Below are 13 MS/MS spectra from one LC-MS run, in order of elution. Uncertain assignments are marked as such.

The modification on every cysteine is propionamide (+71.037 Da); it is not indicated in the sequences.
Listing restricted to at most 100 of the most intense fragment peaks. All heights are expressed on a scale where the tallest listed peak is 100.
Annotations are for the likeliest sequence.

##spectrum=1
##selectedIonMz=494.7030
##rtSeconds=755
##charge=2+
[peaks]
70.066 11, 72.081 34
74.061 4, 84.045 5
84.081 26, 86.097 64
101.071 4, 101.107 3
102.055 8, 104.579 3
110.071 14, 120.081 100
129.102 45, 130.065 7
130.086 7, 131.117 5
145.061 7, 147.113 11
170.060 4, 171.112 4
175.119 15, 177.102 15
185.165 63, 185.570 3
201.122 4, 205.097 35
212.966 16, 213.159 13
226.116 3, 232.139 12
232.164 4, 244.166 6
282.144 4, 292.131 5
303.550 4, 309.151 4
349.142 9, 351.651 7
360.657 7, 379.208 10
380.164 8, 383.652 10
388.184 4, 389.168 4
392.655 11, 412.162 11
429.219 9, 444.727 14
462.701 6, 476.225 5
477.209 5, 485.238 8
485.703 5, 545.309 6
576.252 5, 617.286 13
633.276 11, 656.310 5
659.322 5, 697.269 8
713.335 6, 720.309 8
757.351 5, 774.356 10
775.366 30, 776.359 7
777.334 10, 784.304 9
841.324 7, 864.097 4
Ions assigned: 175.12 [y1+]; 232.14 [y2+]; 697.27 [y6+]; 349.14 [y6++]; 784.30 [y7+]; 392.66 [y7++]; 841.32 [y8+]; 205.10 [b2+]; 292.13 [b3+]; 383.65 [y7-H2O++]; 412.16 [y8-H2O++]; 177.10 [a2+]; 485.70 [precursor-H2O++]; 120.08 [imm(F)]
Top hit: FGSGM(diox)NMGR (weak, 55%); else FGSGMNM(diox)GR (very weak, 35%)
Localization is not certain.

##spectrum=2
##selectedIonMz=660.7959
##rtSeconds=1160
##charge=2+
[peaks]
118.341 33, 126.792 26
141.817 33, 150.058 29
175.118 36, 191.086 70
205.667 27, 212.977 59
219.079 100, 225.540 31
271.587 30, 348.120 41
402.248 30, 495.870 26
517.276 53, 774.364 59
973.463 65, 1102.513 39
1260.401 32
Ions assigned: 175.12 [y1+]; 402.25 [y4+]; 517.28 [y5+]; 774.36 [y7+]; 973.46 [y9+]; 1102.51 [y10+]; 219.08 [b2+]; 348.12 [b3+]; 191.09 [a2+]
Top hit: M(ox)AEAQQEN(deam)GGLR (very strong, 98%)
Bonds covered: 6 of 11; Protein: Kinesin family member 13B (KIF13B, A0A3Q1NM85)

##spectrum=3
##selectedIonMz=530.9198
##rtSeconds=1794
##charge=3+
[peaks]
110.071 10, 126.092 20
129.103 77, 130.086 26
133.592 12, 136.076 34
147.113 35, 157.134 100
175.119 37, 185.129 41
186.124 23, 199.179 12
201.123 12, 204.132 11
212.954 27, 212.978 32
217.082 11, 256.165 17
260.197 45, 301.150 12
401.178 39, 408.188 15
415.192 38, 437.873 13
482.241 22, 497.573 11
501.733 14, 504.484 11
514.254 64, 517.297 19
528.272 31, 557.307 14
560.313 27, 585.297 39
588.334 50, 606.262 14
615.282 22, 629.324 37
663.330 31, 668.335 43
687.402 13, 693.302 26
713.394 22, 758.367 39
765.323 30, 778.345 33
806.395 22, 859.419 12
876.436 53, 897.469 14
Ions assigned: 147.11 [y1+]; 204.13 [y2+]; 301.15 [y3+]; 415.19 [y4+]; 528.27 [y5+]; 629.32 [y6+]; 758.37 [y7+]; 401.18 [b3+]; 514.25 [b4+]; 585.30 [b5+]; 129.10 [y1-H2O+]; 130.09 [y1-NH3+]; 186.12 [y2-H2O+]; 668.34 [b6-H2O+]; 408.19 [b7-H2O++]
Top hit: RDEIATM(ox)ETINN(-nh3)GK (weak, 45%); else RDEIATM(ox)ETIN(-nh3)NGK (very weak, 30%)
Localization is not certain.

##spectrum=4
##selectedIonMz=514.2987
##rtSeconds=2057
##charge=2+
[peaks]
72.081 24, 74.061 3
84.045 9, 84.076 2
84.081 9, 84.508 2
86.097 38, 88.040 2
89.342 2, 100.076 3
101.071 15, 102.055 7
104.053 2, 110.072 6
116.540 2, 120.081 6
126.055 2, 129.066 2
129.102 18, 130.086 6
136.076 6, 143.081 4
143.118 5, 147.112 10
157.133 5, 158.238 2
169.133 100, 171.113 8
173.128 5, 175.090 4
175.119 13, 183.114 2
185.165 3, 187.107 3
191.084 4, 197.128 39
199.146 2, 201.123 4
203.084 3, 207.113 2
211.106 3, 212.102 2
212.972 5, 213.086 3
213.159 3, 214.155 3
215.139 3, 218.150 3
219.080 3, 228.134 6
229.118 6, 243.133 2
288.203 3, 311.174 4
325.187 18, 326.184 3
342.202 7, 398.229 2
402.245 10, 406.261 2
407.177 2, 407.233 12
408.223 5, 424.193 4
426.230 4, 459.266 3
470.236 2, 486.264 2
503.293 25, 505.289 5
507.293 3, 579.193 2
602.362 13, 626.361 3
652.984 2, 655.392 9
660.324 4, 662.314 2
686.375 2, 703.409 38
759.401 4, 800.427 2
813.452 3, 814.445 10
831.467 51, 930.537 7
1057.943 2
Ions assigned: 175.12 [y1+]; 288.20 [y2+]; 402.25 [y4+]; 503.29 [y5+]; 602.36 [y6+]; 703.41 [y7+]; 831.47 [y8+]; 930.54 [y9+]; 197.13 [b2+]; 325.19 [b3+]; 426.23 [b4+]; 486.26 [y5-NH3+]; 813.45 [y8-H2O+]; 814.45 [y8-NH3+]; 407.23 [y8-H2O++]; 408.22 [b4-H2O+]; 507.29 [b5-H2O+]; 169.13 [a2+]; 505.29 [precursor-H2O++]; 143.12 [int GL-CO]; 171.11 [int GL]; 173.13 [int TV-CO]; 183.11 [int TV-H2O]; 201.12 [int TV]; 228.13 [int VQ]; 72.08 [imm(V)]; 74.06 [imm(T)]; 84.05 [imm(Q-NH3)]; 86.10 [imm(L/I)]; 101.07 [imm(Q)]
Top hit: PVQTVTGGLR (very strong, 99%)
Bonds covered: 8 of 9; Protein: EH domain containing 4 (EHD4, E1BJV0)

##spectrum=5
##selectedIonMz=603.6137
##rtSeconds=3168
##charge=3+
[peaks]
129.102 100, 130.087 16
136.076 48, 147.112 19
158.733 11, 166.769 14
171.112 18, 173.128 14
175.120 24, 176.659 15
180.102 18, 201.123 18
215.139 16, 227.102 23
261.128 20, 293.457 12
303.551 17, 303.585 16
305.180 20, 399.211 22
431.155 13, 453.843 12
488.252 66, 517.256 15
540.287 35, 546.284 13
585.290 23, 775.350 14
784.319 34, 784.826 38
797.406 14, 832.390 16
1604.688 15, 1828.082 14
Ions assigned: 175.12 [y1+]; 399.21 [y3+]; 546.28 [y4+]; 797.41 [b7+]; 136.08 [imm(Y)]
Top hit: KLPEEEAECYFHSR (strong, 90%)
Bonds covered: 4 of 13; Protein: Pyridoxine-5'-phosphate oxidase (PNPO, Q5E9K3)

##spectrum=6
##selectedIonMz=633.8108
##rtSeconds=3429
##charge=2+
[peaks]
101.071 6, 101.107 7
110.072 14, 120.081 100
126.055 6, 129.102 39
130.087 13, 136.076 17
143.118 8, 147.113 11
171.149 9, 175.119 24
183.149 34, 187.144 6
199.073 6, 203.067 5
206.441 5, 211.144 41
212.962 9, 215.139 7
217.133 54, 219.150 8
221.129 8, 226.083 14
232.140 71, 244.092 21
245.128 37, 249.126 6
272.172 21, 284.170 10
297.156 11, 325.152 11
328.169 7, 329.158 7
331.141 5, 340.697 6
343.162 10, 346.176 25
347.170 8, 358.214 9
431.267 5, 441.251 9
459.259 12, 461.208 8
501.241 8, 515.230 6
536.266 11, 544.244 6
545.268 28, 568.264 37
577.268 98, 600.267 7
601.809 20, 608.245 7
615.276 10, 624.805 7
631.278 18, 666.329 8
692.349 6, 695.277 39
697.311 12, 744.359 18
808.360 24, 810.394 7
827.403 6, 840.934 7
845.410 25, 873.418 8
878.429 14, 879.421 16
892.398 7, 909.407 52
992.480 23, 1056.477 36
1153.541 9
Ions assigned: 175.12 [y1+]; 232.14 [y2+]; 347.17 [y3+]; 461.21 [y4+]; 608.25 [y5+]; 695.28 [y6+]; 808.36 [y7+]; 909.41 [y8+]; 1056.48 [y9+]; 577.27 [y10++]; 211.14 [b2+]; 358.21 [b3+]; 459.26 [b4+]; 329.16 [y3-H2O+]; 544.24 [y5-CH4SO+]; 631.28 [y6-CH4SO+]; 744.36 [y7-CH4SO+]; 845.41 [y8-CH4SO+]; 992.48 [y9-CH4SO+]; 545.27 [y10-CH4SO++]; 568.26 [y10-H2O++]; 441.25 [b4-H2O+]; 183.15 [a2+]; 431.27 [a4+]; 601.81 [precursor-CH4SO++]; 624.81 [precursor-H2O++]; 187.14 [int TL-CO]; 215.14 [int TL]; 217.13 [int PF-CO]; 245.13 [int PF]; 346.18 [int PFT]; 120.08 [imm(F)]
Top hit: IPFTLSM(ox)NN(deam)GR (strong, 85%); else IPFTLSM(ox)N(deam)NGR (very weak, 10%)
Localization is not certain.
Bonds covered: 10 of 10; Protein: Sushi domain containing 2 (SUSD2, F1MSE7)

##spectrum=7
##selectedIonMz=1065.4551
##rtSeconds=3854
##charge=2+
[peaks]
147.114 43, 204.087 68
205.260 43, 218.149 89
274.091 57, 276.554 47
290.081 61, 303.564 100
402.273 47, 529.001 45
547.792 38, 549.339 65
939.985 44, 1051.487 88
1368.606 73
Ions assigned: 147.11 [y1+]; 218.15 [y2+]; 402.27 [y4+]; 549.34 [y5+]; 1051.49 [y9+]
Top hit: LADCDGDGM(ox)LDEEEFALAK isolated at M+1 (strong, 90%)
Bonds covered: 5 of 18; Protein: EH domain containing 4 (EHD4, E1BJV0)

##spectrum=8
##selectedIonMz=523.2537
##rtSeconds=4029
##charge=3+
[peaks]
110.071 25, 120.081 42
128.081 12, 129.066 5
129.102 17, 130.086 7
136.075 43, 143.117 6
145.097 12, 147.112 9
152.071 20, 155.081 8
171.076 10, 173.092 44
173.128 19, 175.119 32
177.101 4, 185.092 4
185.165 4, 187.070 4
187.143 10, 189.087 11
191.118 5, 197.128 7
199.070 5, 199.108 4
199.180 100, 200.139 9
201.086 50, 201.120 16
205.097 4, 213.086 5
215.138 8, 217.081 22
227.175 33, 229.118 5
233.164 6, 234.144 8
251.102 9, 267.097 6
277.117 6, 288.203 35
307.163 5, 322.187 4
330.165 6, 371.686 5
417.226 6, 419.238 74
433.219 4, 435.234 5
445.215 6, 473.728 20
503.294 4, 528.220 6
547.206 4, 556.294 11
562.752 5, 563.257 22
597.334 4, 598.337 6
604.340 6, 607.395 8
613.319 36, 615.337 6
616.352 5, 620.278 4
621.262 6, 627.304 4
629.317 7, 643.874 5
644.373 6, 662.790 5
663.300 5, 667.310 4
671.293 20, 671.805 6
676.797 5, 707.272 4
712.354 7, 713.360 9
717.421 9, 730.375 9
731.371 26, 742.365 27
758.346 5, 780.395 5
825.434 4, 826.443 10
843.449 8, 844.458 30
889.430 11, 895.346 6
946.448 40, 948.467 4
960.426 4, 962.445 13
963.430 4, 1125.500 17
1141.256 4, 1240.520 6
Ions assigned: -
Top hit: unassigned

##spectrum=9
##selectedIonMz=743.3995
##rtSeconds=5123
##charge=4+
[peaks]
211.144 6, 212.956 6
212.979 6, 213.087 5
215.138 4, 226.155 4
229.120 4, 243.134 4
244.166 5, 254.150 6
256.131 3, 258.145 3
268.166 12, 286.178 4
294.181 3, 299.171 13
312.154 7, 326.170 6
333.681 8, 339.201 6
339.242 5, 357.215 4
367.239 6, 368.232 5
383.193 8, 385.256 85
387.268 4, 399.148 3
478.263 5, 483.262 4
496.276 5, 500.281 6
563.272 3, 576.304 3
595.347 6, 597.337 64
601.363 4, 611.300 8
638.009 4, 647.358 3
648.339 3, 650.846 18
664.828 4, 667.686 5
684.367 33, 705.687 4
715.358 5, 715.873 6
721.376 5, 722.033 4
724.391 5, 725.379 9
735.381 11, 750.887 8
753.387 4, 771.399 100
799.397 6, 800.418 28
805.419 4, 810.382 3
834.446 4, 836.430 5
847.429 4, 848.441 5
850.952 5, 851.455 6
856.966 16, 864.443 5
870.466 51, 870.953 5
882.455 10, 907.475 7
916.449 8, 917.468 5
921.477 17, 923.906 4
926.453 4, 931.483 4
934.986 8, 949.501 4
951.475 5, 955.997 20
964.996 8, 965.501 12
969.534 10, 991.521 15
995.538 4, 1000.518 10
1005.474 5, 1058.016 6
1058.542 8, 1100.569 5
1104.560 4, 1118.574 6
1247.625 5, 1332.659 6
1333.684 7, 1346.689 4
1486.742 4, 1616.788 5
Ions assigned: 385.26 [y3+]; 500.28 [y4+]; 597.34 [y5+]; 299.17 [y5++]; 684.37 [y6+]; 771.40 [y7+]; 870.47 [y8+]; 969.53 [y9+]; 268.17 [b3+]; 367.24 [b4+]; 496.28 [b5+]; 595.35 [b6+]; 724.39 [b7+]; 882.46 [b9+]; 995.54 [b10+]; 1332.66 [b13+]; 715.36 [b14++]; 750.89 [b15++]; 800.42 [b16++]; 856.97 [b17++]; 921.48 [b18++]; 965.00 [b19++]; 1000.52 [b20++]; 368.23 [y3-NH3+]; 483.26 [y4-NH3+]; 333.68 [y6-H2O++]; 753.39 [y7-H2O+]; 478.26 [b5-H2O+]; 864.44 [b9-H2O+]; 956.00 [b19-H2O++]; 991.52 [b20-H2O++]; 211.14 [int PI]; 213.09 [int PD]; 215.14 [int LE-CO]; 229.12 [int VE]; 243.13 [int LE]; 254.15 [int GPV]; 258.15 [int SAV]; 286.18 [int VVS]; 326.17 [int PVE]; 357.22 [int SAVV]; 383.19 [int GPVE]; 965.50 [b19++ M+1]
Top hit: IGPVEVESALAEHPAVLESAVVSSPDPIR isolated at M+2 (very strong, 99%)
Bonds covered: 21 of 28; Protein: medium-chain acyl-CoA ligase (ACSM5, E1BHV3)

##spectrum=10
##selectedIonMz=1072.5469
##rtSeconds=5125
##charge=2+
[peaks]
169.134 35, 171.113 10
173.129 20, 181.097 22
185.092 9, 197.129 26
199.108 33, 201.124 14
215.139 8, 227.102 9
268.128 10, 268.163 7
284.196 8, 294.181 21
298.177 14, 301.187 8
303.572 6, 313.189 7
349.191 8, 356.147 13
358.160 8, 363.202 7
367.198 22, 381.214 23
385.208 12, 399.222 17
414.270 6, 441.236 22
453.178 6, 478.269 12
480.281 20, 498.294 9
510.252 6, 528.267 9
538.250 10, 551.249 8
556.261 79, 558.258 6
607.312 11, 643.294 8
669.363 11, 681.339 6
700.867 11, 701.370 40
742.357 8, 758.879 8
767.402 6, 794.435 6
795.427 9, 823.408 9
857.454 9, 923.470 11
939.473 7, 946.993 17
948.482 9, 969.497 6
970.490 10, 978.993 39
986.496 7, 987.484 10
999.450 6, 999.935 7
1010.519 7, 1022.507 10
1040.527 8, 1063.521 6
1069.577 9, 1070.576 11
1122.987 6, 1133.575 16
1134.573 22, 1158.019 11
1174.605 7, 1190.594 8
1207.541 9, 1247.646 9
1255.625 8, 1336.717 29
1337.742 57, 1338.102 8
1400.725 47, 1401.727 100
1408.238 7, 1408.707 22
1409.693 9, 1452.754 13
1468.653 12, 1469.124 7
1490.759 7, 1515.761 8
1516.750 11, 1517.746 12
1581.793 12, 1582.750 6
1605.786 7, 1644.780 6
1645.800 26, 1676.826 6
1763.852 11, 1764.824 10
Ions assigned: 478.27 [y4+]; 607.31 [y5+]; 857.45 [y7+]; 986.50 [y8+]; 1133.58 [y9+]; 1400.73 [y12+]; 700.87 [y12++]; 1515.76 [y13+]; 1644.78 [y14+]; 385.21 [b4+]; 498.29 [b5+]; 742.36 [b7+]; 414.27 [y4-CH4SO+]; 1336.72 [y12-CH4SO+]; 969.50 [y17-H2O++]; 367.20 [b4-H2O+]; 480.28 [b5-H2O+]; 1517.75 [b14-H2O+]; 701.37 [y12++ M+1]; 1134.57 [y9+ M+1]; 1401.73 [y12+ M+1]
Top hit: VSPTIEDPGIFEHIEAM(ox)LK isolated at M+2 (very strong, 99%)
Bonds covered: 9 of 18; Protein: Acyl-CoA synthetase short-chain family member 3, mitochondrial (ACSS3, A7MB45)

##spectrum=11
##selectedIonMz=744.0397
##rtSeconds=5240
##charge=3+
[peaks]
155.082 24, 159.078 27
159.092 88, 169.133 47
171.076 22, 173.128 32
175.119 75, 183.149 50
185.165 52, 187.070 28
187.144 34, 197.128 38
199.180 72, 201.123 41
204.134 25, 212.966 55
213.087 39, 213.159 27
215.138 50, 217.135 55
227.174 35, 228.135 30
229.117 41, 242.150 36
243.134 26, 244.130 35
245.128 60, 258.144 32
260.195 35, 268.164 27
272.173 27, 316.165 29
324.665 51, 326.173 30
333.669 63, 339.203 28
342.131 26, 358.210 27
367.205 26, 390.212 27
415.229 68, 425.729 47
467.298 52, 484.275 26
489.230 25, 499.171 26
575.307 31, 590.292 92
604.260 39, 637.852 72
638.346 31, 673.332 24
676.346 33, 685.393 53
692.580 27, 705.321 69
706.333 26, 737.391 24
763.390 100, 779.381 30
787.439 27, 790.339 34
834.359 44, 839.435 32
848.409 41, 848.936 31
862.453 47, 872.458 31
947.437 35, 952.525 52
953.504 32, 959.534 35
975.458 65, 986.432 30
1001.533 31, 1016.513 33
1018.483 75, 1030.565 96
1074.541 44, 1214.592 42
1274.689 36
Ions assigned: 590.29 [y4+]; 705.32 [y5+]; 834.36 [y6+]; 947.44 [y7+]; 1018.48 [y8+]; 1214.59 [y10+]; 227.17 [b2+]; 1016.51 [b8+]; 258.14 [y2-NH3+]; 199.18 [a2+]; 159.09 [imm(W)]
Top hit: LLPDIYDWPVALEN(deam)WEQK (strong, 85%)
Bonds covered: 7 of 17; Protein: Neprilysin (MME, E1BPL8)

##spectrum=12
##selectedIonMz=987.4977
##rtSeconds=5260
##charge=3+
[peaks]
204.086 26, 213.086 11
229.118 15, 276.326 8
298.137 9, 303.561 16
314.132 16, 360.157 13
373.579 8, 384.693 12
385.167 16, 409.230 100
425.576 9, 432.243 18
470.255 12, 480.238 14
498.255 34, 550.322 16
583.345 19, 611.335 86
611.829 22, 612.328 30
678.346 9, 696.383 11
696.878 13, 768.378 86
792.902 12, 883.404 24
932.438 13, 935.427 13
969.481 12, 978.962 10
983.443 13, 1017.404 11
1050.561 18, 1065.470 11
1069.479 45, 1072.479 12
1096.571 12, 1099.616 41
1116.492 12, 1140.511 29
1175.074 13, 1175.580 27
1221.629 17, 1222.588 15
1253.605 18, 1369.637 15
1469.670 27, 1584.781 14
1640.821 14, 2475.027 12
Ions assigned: 409.23 [y3+]; 768.38 [y6+]; 384.69 [y6++]; 883.40 [y7+]; 1069.48 [y8+]; 1140.51 [y9+]; 1253.61 [y10+]; 1469.67 [y12+]; 1175.58 [y21++]; 498.26 [b5+]; 611.34 [b6+]; 583.35 [a6+]; 213.09 [int PD]; 229.12 [int DL]; 314.13 [int PDT]; 360.16 [int DPF]
Top hit: LPDTALPTLQN(deam)GVAVTDLAWDPFDPHR (moderate, 75%); else LPDTALPTLQNGVAVTDLAWDPFDPHR isolated at M+1 (very weak, 10%)
The 1 Da shift has two readings: isotope or deamidation.
Protein: Coronin-7 (CORO7, Q0V8F1)

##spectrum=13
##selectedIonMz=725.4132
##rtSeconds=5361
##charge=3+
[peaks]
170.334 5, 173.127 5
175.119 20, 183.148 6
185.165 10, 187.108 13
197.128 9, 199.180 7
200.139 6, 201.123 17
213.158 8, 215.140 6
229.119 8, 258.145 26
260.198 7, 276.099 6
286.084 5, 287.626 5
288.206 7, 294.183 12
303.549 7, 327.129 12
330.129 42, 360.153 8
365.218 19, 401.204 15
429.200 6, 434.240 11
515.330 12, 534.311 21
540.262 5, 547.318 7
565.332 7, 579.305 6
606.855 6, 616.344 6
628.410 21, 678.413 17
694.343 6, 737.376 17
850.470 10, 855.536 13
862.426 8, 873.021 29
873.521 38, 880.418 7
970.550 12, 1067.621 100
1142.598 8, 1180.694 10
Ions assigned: 175.12 [y1+]; 288.21 [y2+]; 515.33 [y4+]; 628.41 [y5+]; 855.54 [y7+]; 970.55 [y8+]; 1067.62 [y9+]; 534.31 [y9++]; 1180.69 [y10+]; 873.02 [y16++]; 330.13 [b3+]; 429.20 [b4+]; 862.43 [b9-H2O+]; 187.11 [a2+]; 401.20 [a4+]; 173.13 [int IS-CO]; 185.17 [int VL-CO]; 197.13 [int VP]; 201.12 [int IS]; 213.16 [int VL]; 258.15 [int GIS]; 294.18 [int VPP]; 327.13 [int PDN]; 365.22 [int PPGI]; 565.33 [int PPGISL]; 873.52 [y16++ M+1]
Top hit: VDDVPPGISLLPDNILQVLR isolated at M+1 (very strong, 99%)
Bonds covered: 10 of 19; Protein: Neurobeachin like 1 (NBEAL1, G3N3Y1)

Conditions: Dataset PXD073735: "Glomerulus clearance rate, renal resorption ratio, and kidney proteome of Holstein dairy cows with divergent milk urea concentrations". Organism(s): Bos taurus. Recorded for this sample: strain: German Holstein; material: kidney cortex and medulla; medium: total mixed ration, 15% crude protein. Proteolytic enzyme: trypsin. Mass spectrometer used: Q Exactive HF.